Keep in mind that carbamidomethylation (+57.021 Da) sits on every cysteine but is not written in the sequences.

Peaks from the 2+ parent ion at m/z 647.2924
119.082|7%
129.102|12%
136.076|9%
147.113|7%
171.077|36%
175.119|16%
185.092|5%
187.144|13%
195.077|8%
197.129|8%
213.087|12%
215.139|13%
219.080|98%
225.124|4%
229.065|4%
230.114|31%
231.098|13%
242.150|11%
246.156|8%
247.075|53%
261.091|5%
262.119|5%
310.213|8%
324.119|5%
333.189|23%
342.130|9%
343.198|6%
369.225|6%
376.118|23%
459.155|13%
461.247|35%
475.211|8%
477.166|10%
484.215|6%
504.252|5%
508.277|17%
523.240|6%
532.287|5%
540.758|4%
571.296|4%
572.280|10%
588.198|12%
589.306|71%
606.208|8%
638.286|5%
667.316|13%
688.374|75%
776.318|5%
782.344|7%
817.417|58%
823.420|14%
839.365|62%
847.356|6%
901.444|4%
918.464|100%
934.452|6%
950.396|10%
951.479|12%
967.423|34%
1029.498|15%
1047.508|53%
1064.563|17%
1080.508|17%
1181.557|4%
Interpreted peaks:
y1 +R: 175.119
y2 +A: 246.156
y3 +S: 333.189
y4 +Q: 461.247
y5 +Q: 589.306
y6 +V: 688.374
y7 +E: 817.417
y8 +T: 918.464
y9 +E: 1047.508
b2 +DM: 247.075
b3 +E: 376.118
b4 +T: 477.166
b5 +E: 606.208
y5-H2O: 571.296
y5-NH3: 572.280
y8-NH3: 901.444
y9-H2O: 1029.498
b2-H2O: 229.065
b4-H2O: 459.155
b5-H2O: 588.198
a2: 219.080
precursor-H2O++: 638.286
internal ET-H2O: 213.087
internal ET: 231.098
internal ME: 261.091
Assignment: DMETEVQQSAR, probability 0.99
Calculated monoisotopic mass: 1292.5667 Da | Mass error: +2.8 ppm | Explained intensity: 61% | Order not shown by the fragments: D1-M2
Likely co-fragmented peptide: LTLQGDYNQSR, 2+, precursor 647.82. Ions: b2 215.139, y4 504.252, y5 667.316, y6 782.344, y7 839.365, y8 967.423, y9 1080.508, y10 1181.557

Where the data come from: The sample was prepared from Cricetulus griseus. Recorded for this sample: strain: CHO-K1GS (non-antibody producing); material: cell pellet; medium: CD FortiCHO with 4 mM L-glutamine; treatment: cycloheximide before harvest; dose: 100 µg/ml for 5 min; time: 96 h (exponential phase). For digestion, trypsin was used. Acquired on Orbitrap Eclipse with HCD.